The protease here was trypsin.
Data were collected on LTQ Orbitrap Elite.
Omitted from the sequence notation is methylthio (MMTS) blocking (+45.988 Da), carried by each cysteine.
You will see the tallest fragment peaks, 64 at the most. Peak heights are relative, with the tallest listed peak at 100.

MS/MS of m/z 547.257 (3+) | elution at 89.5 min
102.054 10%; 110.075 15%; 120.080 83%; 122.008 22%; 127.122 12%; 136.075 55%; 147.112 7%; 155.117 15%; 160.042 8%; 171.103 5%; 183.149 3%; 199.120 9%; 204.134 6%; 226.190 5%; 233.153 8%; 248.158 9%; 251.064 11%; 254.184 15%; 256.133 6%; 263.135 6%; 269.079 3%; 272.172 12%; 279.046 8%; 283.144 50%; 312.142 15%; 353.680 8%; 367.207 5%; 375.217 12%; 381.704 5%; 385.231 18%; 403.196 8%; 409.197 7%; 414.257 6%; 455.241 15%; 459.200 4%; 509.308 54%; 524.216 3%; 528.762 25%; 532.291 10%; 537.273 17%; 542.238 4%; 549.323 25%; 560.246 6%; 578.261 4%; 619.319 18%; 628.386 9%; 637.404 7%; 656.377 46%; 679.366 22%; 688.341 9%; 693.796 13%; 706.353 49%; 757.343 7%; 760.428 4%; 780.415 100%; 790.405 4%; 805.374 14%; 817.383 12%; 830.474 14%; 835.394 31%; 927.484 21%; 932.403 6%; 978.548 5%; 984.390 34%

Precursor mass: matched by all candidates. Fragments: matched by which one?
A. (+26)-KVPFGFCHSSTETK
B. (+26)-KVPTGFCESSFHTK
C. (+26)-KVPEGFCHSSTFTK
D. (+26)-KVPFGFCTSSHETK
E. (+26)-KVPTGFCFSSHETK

Candidate B: (+26)-KVPTGFCESSFHTK. How many b and y ions match? 6 for A, 15 for B, 5 for C, 5 for D and 11 for E.

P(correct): 0.90
Annotation: 147.112: y1, 248.158: y2, 532.291: y4, 619.319: y5, 706.353: y6, 353.680: y6(2+), 835.394: y7, 984.390: y8, 693.796: y12(2+), 155.117: b1, 254.184: b2, 509.308: b5, 656.377: b6, 805.374: b7, 403.196: b7(2+), 367.207: y3-H2O, 688.341: y6-H2O, 817.383: y7-H2O, 409.197: y7-H2O(2+), 459.200: b8-NH3(2+), 127.122: a1, 226.190: a2, 628.386: a6, 279.046: int. CE, 102.054: imm. E, 120.080: imm. F